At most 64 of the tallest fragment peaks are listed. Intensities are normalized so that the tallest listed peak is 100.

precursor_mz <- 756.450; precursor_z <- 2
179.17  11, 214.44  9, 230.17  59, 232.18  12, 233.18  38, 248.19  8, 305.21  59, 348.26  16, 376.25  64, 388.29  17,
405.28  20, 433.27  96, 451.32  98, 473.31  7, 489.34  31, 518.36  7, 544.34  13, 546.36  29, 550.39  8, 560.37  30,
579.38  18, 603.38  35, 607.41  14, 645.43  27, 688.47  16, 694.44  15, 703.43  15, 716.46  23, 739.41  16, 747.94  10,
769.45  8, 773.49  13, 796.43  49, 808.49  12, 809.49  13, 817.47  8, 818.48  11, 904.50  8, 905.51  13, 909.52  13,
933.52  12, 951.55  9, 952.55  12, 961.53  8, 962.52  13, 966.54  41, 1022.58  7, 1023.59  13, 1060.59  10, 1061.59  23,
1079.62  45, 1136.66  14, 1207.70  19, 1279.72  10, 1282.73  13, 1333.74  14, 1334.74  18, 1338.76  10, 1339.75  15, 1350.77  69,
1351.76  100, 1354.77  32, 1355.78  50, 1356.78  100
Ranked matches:
* [TMTpro]-QLGLGC[Carbamidomethyl]QK[TMTpro] (99%)
Modified residues: a TMTpro tag on the N-terminus, carbamidomethylation on C6 and a TMTpro tag on K8
Formula: C53[13C]14H116N14[15N]4O18S
Share of listed intensity explained: 38%
Bond coverage: 7 of 7
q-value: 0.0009
Neutral mass: 1510.885 Da
Order not fixed by the main ion series: none
Peak assignments: y1 = 451.32 | b1 = 433.27 | whole tag = 305.21 | y4 = 796.43 | y7 = 1079.62 | y6 = 966.54 | b3 = 603.38 | b2 = 546.36 | b4 = 716.46 | a1 = 405.28 | y2 = 579.38 | y3 = 739.41 | a4 = 688.47 | b5 = 773.49 | a6 = 905.51 | y5 = 909.52 | b6 = 933.52 | parent-NH3(2+) = 747.94 | a2 = 518.36

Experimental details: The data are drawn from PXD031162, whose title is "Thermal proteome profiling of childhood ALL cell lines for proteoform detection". The material is from Homo sapiens. The sample: material: cells; health: childhood B cell precursor acute lymphoblastic leukemia; extract: soluble protein after heat treatment; fraction: 56. The enzyme used for digestion was trypsin. Instrument: Q Exactive HF, HCD.